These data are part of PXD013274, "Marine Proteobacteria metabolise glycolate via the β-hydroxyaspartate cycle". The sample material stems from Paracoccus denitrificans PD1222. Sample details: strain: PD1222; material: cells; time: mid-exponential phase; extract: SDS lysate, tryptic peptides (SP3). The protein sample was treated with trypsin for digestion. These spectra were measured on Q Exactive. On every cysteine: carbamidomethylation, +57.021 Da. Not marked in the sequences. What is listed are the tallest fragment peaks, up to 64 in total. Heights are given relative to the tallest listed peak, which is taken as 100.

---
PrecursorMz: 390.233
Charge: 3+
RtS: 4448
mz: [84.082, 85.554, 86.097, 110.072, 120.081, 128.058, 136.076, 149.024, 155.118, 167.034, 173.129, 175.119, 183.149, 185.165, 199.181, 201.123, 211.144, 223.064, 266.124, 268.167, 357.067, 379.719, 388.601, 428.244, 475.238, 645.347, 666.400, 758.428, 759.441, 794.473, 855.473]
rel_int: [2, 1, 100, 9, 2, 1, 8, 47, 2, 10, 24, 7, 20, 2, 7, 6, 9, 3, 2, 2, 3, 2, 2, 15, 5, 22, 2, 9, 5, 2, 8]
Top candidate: LSLPLGLHYR, firm, 99%
Elemental formula: C55H89N15O13; Share of listed intensity explained: 73%; Protein match: DUF4422 domain-containing protein (Pden_5041, A1BC57); Residues: 140-149; Order not shown by the fragments: L1-S2, G6-L7, H8-Y9
Labelled peaks: 86.10: L/I immonium, 110.07: H immonium, 136.08: Y immonium, 173.13: a2, 175.12: y1, 183.15: internal-LP-CO, 201.12: b2, 211.14: internal-LP, 268.17: internal-PLG, 379.72: y6++, 428.24: y7++, 475.24: y3, 645.35: y5, 758.43: y6, 855.47: y7